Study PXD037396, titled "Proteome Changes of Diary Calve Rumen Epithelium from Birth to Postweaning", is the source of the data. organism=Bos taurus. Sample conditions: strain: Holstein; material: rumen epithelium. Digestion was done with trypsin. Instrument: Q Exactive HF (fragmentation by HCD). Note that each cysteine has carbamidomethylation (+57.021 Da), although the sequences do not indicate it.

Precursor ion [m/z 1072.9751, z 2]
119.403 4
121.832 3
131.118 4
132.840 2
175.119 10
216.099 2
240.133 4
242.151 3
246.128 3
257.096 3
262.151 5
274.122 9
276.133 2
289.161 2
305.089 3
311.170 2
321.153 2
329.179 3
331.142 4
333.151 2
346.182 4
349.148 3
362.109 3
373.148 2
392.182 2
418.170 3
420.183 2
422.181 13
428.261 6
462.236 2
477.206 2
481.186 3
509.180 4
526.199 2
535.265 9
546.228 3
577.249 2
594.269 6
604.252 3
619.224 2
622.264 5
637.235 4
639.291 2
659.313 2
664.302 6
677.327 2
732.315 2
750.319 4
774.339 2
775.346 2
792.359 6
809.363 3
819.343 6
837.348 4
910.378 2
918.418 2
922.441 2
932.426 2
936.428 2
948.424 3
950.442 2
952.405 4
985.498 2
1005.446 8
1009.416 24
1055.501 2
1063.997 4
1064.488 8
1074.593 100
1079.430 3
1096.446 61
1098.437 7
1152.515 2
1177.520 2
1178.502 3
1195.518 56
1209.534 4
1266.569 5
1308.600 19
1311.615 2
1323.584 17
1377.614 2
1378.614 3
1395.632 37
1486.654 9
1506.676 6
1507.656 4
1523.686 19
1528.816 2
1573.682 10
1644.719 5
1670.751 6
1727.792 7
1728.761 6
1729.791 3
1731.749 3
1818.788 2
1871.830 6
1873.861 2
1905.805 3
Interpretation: LCGSGFQSIVSGCQEICSR, probability 99%
Monoisotopic mass: 2143.9449 Da; Precursor mass error: -4.3 ppm; Share of listed intensity explained: 57%; Organism: Bos taurus; Precursor neutral mass: 2143.936 Da; Order not shown by the fragments: L1-C2
Fragment ions: y1 at 175.119 | int. QS at 216.099 | a2 at 246.128 | y2 at 262.151 | b2 at 274.122 | int. FQ at 276.133 | int. CGS at 305.089 | int. QSI-H2O at 311.170 | int. QSI at 329.179 | b3 at 331.142 | int. GSGF at 349.148 | int. CGSG at 362.109 | b4 at 418.170 | y3 at 422.181 | y4 at 535.265 | a6 at 594.269 | b6-H2O at 604.252 | b6 at 622.264 | y5 at 664.302 | b7-H2O at 732.315 | b7 at 750.319 | y6-NH3 at 775.346 | y6 at 792.359 | a8 at 809.363 | b8-H2O at 819.343 | b8 at 837.348 | a9 at 922.441 | b9-H2O at 932.426 | y17++ at 936.428 | b9 at 950.442 | y7 at 952.405 | y8 at 1009.416 | y9-NH3 at 1079.430 | y9 at 1096.446 | y10-H2O at 1177.520 | y10-NH3 at 1178.502 | y10 at 1195.518 | y11 at 1308.600 | y12-H2O at 1377.614 | y12-NH3 at 1378.614 | y12 at 1395.632 | y13-NH3 at 1506.676 | y13 at 1523.686 | y14 at 1670.751 | y15 at 1727.792 | y17 at 1871.830